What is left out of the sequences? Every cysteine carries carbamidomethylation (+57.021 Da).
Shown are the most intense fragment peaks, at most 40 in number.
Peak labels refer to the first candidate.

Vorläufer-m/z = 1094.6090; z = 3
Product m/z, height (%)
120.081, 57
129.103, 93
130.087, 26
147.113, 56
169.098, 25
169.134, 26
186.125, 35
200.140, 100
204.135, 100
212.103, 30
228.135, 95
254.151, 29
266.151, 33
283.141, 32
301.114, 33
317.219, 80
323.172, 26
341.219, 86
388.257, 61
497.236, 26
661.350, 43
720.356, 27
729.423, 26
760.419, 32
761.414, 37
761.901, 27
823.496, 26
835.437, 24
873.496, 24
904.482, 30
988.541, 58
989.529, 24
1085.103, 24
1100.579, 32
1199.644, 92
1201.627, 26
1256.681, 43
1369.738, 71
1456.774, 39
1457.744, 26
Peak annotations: {"y1+ +K": 147.113, "y6+": 661.350, "y7+ +V": 760.419, "y8+ +I": 873.496, "y9+ +D": 988.541, "y11+ +NV": 1201.627, "y13+ +PA": 1369.738, "y14+ +S": 1456.774, "b2+ +NL": 228.135, "b3+ +I": 341.219, "b6+ +SEY": 720.356, "b8+ +IA": 904.482, "y1-H2O+": 129.103, "y1-NH3+": 130.087, "a2+": 200.140, "int PA": 169.098, "int PN": 212.103, "int PAN": 283.141, "int PANVD": 497.236}
Rank 1: NLISEYIAKPNSIVLAVSPANVDIVNSEALK
Posterior probability: 90%
Lower-ranked matches: none close
Mods: none
Elemental formula: C147H245N37O47
Theoretical neutral mass: 3280.7919 Da
Intensity explained: 52%
Species: Neurospora crassa
Neutral mass: 3280.805 Da

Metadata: Species sampled: Neurospora crassa. Conditions of this sample: strain: FGSC 2489; genotype: wild type; medium: Vogel's salts, pre-grown on 2% sucrose; treatment: D-xylose; dose: 2 mM; time: 2 minute. Proteins were subjected to digestion with trypsin. Which instrument? Q Exactive.